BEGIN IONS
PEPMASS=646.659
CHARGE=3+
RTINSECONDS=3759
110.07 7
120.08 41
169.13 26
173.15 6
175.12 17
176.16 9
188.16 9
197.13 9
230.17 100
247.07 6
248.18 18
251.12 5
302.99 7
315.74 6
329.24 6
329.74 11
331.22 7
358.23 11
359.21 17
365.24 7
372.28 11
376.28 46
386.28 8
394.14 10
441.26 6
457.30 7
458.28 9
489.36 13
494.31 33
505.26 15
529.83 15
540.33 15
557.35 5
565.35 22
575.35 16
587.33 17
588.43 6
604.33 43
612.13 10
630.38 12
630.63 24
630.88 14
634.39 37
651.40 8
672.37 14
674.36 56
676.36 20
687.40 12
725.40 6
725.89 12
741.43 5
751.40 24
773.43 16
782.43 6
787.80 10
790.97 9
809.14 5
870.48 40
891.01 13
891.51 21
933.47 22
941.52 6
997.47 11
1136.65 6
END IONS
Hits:
- [+229.1629]-M[+15.9949]GAVFMDAPVSGGVGAAR: 99%
PTMs: a TMT 6/10/11-plex tag on the N-terminus and oxidation on M1; Calculated mass: 1936.9702 Da; Matched intensity: 43%; Bond coverage: 9 of 17; Protein match: 3-hydroxyisobutyrate dehydrogenase (HIBADH, F6XXT9); Protein positions: 232-249; Residues the ladder does not order: M1-A3, M6-D7, G12-A17
Annotated peaks:
mz,ion
120.08,F immonium
175.12,y1
230.17,cleaved tag
394.14,FMD internal
441.26,b3-CH4SO
505.26,b3
540.33,b4-CH4SO
587.33,y7
604.33,b4
674.36,y8
687.40,b5-CH4SO
751.40,b5
773.43,y9
870.48,y10
933.47,b7-CH4SO
941.52,y11
997.47,b7

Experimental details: The analysed material came from Equus caballus. Experimental condition: strain: Warmblood; material: gluteus medius muscle; mixed groups: myofibrillar myopathy and control horses in one TMT10 set; extract: RIPA buffer protein extract, tryptic peptides. Proteins were proteolysed with trypsin. Spectra from Q Exactive HF.